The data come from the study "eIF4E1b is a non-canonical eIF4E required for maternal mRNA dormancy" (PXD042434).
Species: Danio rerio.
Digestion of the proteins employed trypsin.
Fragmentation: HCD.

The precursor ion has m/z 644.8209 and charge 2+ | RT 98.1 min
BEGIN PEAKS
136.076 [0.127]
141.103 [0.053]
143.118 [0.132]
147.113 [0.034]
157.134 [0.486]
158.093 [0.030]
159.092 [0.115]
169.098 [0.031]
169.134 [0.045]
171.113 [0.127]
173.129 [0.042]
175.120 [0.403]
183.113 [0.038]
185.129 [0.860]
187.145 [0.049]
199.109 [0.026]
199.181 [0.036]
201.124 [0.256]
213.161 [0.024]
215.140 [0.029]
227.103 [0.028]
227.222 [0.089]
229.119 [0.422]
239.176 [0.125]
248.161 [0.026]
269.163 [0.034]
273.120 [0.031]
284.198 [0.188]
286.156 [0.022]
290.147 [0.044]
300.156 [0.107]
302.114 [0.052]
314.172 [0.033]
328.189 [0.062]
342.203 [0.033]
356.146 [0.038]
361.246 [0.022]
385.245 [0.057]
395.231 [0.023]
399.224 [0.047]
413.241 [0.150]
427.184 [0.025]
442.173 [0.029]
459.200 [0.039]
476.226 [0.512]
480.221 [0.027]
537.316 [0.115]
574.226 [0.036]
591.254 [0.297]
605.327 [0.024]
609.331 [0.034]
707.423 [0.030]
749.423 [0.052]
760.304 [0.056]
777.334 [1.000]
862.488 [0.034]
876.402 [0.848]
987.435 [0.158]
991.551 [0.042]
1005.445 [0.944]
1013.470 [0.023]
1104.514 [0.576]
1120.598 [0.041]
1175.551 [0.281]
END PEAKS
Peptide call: LAVEVWDWDR
Reliability: confident, 99%
PTMs: none
Molecular formula: C60H85N15O17
Calculated mass: 1287.6248 Da
Mass error: +1.9 ppm
Explained intensity: 85%
Backbone bonds with an ion: 9 of 9
Organism: Danio rerio
Precursor neutral mass: 1287.627 Da
Order not fixed by the main ion series: none
Peaks accounted for:
BEGIN PEAKS
136.076 [0.127] "unknown"
141.103 [0.053] "unknown"
143.118 [0.132] "internal-AV-CO"
147.113 [0.034] "unknown"
157.134 [0.486] "a2"
158.093 [0.030] "y1-NH3"
159.092 [0.115] "imm(W)"
169.098 [0.031] "unknown"
169.134 [0.045] "unknown"
171.113 [0.127] "internal-AV"
173.129 [0.042] "unknown"
175.120 [0.403] "y1"
183.113 [0.038] "unknown"
185.129 [0.860] "b2"
187.145 [0.049] "unknown"
199.109 [0.026] "unknown"
199.181 [0.036] "unknown"
201.124 [0.256] "internal-VE-CO"
213.161 [0.024] "unknown"
215.140 [0.029] "unknown"
227.103 [0.028] "unknown"
227.222 [0.089] "unknown"
229.119 [0.422] "internal-VE"
239.176 [0.125] "unknown"
248.161 [0.026] "unknown"
269.163 [0.034] "unknown"
273.120 [0.031] "y2-NH3"
284.198 [0.188] "b3"
286.156 [0.022] "internal-VW"
290.147 [0.044] "y2"
300.156 [0.107] "internal-AVE"
302.114 [0.052] "internal-WD"
314.172 [0.033] "unknown"
328.189 [0.062] "internal-VEV"
342.203 [0.033] "unknown"
356.146 [0.038] "unknown"
361.246 [0.022] "unknown"
385.245 [0.057] "a4"
395.231 [0.023] "b4-H2O"
399.224 [0.047] "internal-AVEV"
413.241 [0.150] "b4"
427.184 [0.025] "unknown"
442.173 [0.029] "unknown"
459.200 [0.039] "y3-NH3"
476.226 [0.512] "y3"
480.221 [0.027] "unknown"
537.316 [0.115] "unknown"
574.226 [0.036] "y4-NH3"
591.254 [0.297] "y4"
605.327 [0.024] "unknown"
609.331 [0.034] "unknown"
707.423 [0.030] "unknown"
749.423 [0.052] "unknown"
760.304 [0.056] "y5-NH3"
777.334 [1.000] "y5"
862.488 [0.034] "unknown"
876.402 [0.848] "y6"
987.435 [0.158] "y7-H2O"
991.551 [0.042] "unknown"
1005.445 [0.944] "y7"
1013.470 [0.023] "unknown"
1104.514 [0.576] "y8"
1120.598 [0.041] "unknown"
1175.551 [0.281] "y9"
END PEAKS